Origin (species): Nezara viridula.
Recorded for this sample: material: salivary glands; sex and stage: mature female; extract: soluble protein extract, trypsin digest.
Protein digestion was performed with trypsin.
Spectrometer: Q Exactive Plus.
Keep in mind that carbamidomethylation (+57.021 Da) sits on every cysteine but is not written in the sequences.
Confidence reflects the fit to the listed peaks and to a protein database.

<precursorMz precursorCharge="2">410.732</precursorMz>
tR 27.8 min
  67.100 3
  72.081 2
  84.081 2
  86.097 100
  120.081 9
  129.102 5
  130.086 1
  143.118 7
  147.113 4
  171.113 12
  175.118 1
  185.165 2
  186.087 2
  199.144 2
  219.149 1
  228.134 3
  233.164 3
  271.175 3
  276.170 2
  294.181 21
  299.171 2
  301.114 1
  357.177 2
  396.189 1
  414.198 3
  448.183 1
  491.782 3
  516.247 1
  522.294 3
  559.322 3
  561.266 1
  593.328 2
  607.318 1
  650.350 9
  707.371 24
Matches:
  IGGALDFK: 0.50
  LGGALDFK: 0.50
Mass alone cannot separate the I and L versions.
Measured neutral mass: 819.449 Da
Assigned peaks for the leading candidate: 84.08 is imm(K-17), 86.10 is imm(L/I), 120.08 is imm(F), 129.10 is y1-18, 130.09 is y1-17, 143.12 is a2, 147.11 is y1, 171.11 is b2, 186.09 is int(GGA), 228.13 is b3, 271.18 is a4, 276.17 is y2-18, 294.18 is y2, 299.17 is b4, 357.18 is int(GALD), 522.29 is y4, 593.33 is y5, 650.35 is y6, 707.37 is y7